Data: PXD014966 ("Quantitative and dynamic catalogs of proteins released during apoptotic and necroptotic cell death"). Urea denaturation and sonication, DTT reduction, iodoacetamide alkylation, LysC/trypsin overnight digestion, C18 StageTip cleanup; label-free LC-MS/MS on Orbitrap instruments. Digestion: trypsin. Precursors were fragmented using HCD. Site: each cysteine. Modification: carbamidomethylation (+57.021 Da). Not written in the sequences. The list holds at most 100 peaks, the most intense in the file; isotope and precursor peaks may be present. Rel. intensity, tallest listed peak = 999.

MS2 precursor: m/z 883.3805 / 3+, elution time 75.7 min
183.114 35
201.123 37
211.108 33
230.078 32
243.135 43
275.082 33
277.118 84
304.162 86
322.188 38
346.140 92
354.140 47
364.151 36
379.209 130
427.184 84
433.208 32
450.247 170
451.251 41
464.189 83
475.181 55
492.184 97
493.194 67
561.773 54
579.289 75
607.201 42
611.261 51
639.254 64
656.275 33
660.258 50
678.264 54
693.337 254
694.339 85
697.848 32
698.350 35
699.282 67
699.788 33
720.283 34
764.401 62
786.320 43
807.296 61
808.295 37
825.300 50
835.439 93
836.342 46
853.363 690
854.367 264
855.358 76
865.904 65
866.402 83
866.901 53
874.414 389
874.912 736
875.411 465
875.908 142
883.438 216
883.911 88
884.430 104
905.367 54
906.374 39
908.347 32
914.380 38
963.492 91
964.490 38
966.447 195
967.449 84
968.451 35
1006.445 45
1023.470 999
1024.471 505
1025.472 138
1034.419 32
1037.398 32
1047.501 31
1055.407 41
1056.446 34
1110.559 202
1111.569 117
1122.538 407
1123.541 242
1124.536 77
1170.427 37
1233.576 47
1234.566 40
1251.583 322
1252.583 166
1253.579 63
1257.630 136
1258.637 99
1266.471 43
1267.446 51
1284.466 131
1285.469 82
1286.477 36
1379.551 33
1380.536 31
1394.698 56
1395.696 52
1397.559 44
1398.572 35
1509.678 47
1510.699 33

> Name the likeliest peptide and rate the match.
ESFEGQM[+15.9949]TEDNIEVGICNEAGFR 99%

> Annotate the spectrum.
1023.470 [y9] | 853.363 [y7] | 1024.471 [y9 isotope] | 1122.538 [y10] | 1251.583 [y11] | 854.367 [y7 isotope] | 693.337 [y6] | 1123.541 [y10 isotope] | 966.447 [y8] | 450.247 [y4] | 1252.583 [y11 isotope] | 1025.472 [y9 2nd isotope] | 1284.466 [b11] | 379.209 [y3] | 346.140 [b3-H2O] | 694.339 [y6 isotope] | 427.184 [y7^2] | 277.118 [FE internal] | 967.449 [y8 isotope] | 1285.469 [b11 isotope] | 1124.536 [y10 2nd isotope] | 579.289 [y5] | 493.194 [b4] | 1253.579 [y11 2nd isotope] | 807.296 [b7-H2O] | 475.181 [b4-H2O] | 561.773 [y10^2] | 1267.446 [b11-NH3] | 660.258 [b6-H2O] | 1233.576 [y11-H2O] | 836.342 [y7-NH3] | 1006.445 [y9-NH3] | 1397.559 [b12] | 1266.471 [b11-H2O] | 243.135 [IE internal] | 1055.407 [b9] | 451.251 [y4 isotope] | 322.188 [y2] | 1170.427 [b10] | 808.295 [b7-H2O isotope] | 364.151 [b3] | 1286.477 [b11 2nd isotope] | 968.451 [y8 2nd isotope] | 1398.572 [b12 isotope] | 1379.551 [b12-H2O] | 275.082 [CN internal] | 230.078 [DN internal] | 1037.398 [b9-H2O] | 908.347 [b8-H2O] | 1380.536 [b12-NH3]